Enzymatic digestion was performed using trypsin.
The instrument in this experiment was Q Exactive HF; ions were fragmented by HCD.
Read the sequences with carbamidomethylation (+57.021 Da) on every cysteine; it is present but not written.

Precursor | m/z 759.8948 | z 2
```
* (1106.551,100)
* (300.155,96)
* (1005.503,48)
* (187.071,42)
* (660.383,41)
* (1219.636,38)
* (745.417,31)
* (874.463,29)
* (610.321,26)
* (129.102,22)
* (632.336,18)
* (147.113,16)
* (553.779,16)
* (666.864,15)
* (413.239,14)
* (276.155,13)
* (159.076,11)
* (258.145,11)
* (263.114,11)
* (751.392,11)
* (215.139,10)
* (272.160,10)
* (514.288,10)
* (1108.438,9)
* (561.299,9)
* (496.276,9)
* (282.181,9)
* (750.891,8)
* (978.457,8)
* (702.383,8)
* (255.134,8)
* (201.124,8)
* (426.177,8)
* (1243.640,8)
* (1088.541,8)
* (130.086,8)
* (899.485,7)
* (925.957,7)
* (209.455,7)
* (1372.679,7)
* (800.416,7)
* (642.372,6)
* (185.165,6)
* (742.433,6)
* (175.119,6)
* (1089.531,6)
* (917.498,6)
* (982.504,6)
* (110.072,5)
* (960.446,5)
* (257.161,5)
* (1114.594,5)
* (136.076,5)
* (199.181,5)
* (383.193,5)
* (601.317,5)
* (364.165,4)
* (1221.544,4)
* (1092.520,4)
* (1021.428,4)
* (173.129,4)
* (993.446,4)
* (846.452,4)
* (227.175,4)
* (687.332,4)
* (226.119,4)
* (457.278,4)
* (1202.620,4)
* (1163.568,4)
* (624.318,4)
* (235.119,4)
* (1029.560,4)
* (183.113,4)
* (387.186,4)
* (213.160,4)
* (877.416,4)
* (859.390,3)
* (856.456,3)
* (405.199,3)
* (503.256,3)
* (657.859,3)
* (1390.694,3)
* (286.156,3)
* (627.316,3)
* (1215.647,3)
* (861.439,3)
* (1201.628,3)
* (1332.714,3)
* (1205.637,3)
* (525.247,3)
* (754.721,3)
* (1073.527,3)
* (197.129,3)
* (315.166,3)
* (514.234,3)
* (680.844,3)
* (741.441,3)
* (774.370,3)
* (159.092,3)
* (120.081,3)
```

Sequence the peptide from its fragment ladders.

In neutral form, the 2+ precursor at m/z 759.8948 has a mass of 1517.775 Da.

For the y series, read from the C-terminus and start from water plus a proton (19.018):
y1 147.113: +128.095 = K
y2 276.155: +129.042 = E
y3 405.199: +129.044 = E
y4 561.299: +156.100 = R
y5 632.336: +71.037 = A
y6 745.417: +113.081 = L/I
y7 874.463: +129.046 = E
y8 1005.503: +131.040 = M
y9 1106.551: +101.048 = T
y10 1219.636: +113.085 = L/I
y11 1332.714: +113.078 = L/I
From the last y ion to the intact peptide (MH+): 186.07 = tentatively W, or A + D, or E + G, order unknown

b series, read from the N-terminus, beginning at a proton (1.007):
b 187.071: +186.064 = tentatively W, or A + D, or E + G, order unknown
b 300.155: +113.084 = L/I
b 413.239: +113.084 = L/I
b 514.288: +101.049 = T
b 774.370: +260.082 = tentatively E + M, order unknown
b 1114.594: +340.224 = an unresolved gap
b 1243.640: +129.046 = E
b 1372.679: +129.039 = E
Subtract the last b ion from the whole peptide (MH+, less water): 128.09 = K

Partial sequence: [186.064 Da]LLTMELAREEK. L stands for leucine or isoleucine, which have the same mass.

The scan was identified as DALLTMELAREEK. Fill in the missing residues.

186.064: DA, 186.064 by calculation
Peptide mass: 1517.776 Da (calculated).

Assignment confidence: secure
Fragment ions: y1-H2O at 129.10 | y1-NH3 at 130.09 | y1 at 147.11 | a2 at 159.08 | b2 at 187.07 | internal LT-H2O at 197.13 | internal LL-CO at 199.18 | internal LT at 215.14 | internal LL at 227.18 | y2-H2O at 258.15 | a3 at 272.16 | y2 at 276.16 | b3 at 300.16 | y3-H2O at 387.19 | y3 at 405.20 | b4 at 413.24 | b5-H2O at 496.28 | y8 2+ at 503.26 | b5 at 514.29 | y9 2+ at 553.78 | y4 at 561.30 | y10-H2O 2+ at 601.32 | y10 2+ at 610.32 | b6-H2O at 627.32 | y5 at 632.34 | y11-H2O 2+ at 657.86 | y11 2+ at 666.86 | y12 2+ at 702.38 | y6 at 745.42 | p-H2O 2+ at 750.89 | p-H2O 2+ isotope at 751.39 | b7 at 774.37 | y7-H2O at 856.46 | y7 at 874.46 | y8 at 1005.50 | y9-H2O at 1088.54 | y9-NH3 at 1089.53 | y9 at 1106.55 | b10 at 1114.59 | y10-H2O at 1201.63 | y10-NH3 at 1202.62 | a11 at 1215.65 | y10 at 1219.64 | b11 at 1243.64 | y11 at 1332.71 | b12 at 1372.68